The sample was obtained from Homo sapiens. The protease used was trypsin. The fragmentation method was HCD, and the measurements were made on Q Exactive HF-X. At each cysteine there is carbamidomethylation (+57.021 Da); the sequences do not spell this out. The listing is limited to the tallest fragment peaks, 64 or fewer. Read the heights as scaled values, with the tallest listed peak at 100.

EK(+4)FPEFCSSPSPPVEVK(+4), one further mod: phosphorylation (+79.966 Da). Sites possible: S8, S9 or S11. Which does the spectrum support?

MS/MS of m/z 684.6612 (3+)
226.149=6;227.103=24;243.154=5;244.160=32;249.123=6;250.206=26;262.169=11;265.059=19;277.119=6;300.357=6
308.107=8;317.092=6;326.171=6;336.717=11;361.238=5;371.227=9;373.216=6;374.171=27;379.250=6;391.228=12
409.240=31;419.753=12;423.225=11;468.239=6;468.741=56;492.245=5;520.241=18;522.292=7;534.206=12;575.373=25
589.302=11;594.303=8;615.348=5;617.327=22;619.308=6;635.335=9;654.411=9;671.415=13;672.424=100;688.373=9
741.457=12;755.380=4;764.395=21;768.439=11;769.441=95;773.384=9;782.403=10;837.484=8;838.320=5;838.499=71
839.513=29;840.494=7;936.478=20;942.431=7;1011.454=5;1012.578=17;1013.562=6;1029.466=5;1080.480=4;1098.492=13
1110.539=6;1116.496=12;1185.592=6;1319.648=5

The modification is placed on S11, which gives EK(+4)FPEFCSSPS(ph)PPVEVK(+4). ion(s): y8++ at 468.741, y8 at 936.478 and b9 at 1116.496 | fits: S11 | does not fit: S9. y8++ at 468.741, y8 at 936.478 and b9 at 1116.496 can be explained by S11 but not by S8.

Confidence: 0.99
Fragment matches: internal-PE (227.103) | b2-H2O (244.160) | internal-EF-CO (249.123) | y2 (250.206) | b2 (262.169) | internal-PS(ph) (265.059) | internal-EF (277.119) | internal-FC (308.107) | internal-PVE (326.171) | y6++ (336.717) | y3-H2O (361.238) | y7-H3PO4++ (371.227) | internal-FPE (374.171) | y3 (379.250) | b3-H2O (391.228) | b3 (409.240) | y8-H3PO4++ (419.753) | internal-PPVE (423.225) | y8++ (468.741) | internal-PPVEV (522.292) | internal-PEFC (534.206) | y5 (575.373) | b5-H2O (617.327) | b5 (635.335) | y6-H2O (654.411) | y6 (672.424) | b6-H2O (764.395) | y14-H3PO4++ (773.384) | b6 (782.403) | y8-H3PO4 (838.499) | y8 (936.478) | b7 (942.431) | b8-H2O (1011.454) | b8 (1029.466) | b9-H2O (1098.492) | y10 (1110.539) | b9 (1116.496)